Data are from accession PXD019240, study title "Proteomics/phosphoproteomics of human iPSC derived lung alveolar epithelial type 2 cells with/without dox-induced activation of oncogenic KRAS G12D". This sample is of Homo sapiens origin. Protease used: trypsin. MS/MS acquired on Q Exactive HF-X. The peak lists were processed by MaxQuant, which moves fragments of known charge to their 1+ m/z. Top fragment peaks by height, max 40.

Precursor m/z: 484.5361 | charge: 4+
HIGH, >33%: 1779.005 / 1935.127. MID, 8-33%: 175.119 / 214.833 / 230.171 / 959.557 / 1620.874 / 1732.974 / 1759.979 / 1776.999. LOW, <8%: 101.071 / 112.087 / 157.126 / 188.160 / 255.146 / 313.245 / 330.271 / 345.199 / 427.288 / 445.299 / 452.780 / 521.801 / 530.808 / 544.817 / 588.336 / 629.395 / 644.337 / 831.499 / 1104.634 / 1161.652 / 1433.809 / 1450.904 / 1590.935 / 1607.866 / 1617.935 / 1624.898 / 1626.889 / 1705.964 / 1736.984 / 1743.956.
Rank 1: [TMT6plex]-DEK[TMT6plex]AGTTQGGK[TMT6plex]R - fairly high, 90%
Mods: a TMT 6/10/11-plex tag on the N-terminus, a TMT 6/10/11-plex tag on K3 and a TMT 6/10/11-plex tag on K11; Chemical formula: C73[13C]12H146N21[15N]3O26; Precursor mass error: -0.0 ppm; Intensity explained: 46%; Bonds covered: 6 of 11; From protein: E3 ubiquitin-protein ligase HUWE1 (HUWE1, Q7Z6Z7); Protein's organism: Homo sapiens; Neutral mass: 1934.115 Da; Order taken from the database: E2-K3, A4-G5, Q8-K11
Fragment matches: {"y1": 175.119, "y9": 1104.634, "y11": 1590.935, "b1": 345.199, "b3": 831.499, "b5": 959.557, "b6(2+)": 530.808, "b7": 1161.652, "y4-NH3": 629.395, "b6-H2O(2+)": 521.801, "precursor": 1935.127, "imm Q": 101.071, "imm R-NH3": 112.087, "tag ion": 230.171}